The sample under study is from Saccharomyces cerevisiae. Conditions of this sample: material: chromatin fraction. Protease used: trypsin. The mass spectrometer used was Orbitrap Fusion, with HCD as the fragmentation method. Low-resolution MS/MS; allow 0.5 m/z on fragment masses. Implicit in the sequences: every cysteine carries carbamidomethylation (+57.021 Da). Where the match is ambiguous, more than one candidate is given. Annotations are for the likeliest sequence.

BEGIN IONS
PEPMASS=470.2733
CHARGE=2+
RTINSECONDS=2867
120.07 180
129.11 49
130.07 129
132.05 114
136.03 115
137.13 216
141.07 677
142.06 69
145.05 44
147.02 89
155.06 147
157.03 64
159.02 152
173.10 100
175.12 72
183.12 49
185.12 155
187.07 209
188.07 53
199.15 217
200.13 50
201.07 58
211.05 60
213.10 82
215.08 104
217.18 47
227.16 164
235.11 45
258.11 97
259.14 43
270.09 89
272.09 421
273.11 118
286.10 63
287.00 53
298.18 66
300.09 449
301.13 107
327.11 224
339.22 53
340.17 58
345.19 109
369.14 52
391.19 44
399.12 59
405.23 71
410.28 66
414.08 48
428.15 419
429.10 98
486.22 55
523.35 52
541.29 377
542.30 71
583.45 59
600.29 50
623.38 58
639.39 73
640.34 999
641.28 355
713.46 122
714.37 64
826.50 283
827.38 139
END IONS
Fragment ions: 640.34 = y6, 300.09 = b2, 272.09 = a2, 428.15 = y4, 541.29 = y5, 641.28 = y6 13C, 826.50 = y7, 327.11 = y3, 137.13 = y1-H2O, 159.02 = imm. W, 155.06 = y1, 827.38 = y7 13C, 215.08 = y4++, 429.10 = y4 13C, 270.09 = y2, 542.30 = y5 13C, 399.12 = b3, 623.38 = y6-NH3
Peptide call: LWVLTGDK[Label:13C(6)15N(2)] (confidence 0.99)
Modified residues: a heavy SILAC label on K8 | Mass error: +0.4 ppm | Bond coverage: 7 of 7 | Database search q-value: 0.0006 | Residues the ladder does not order: none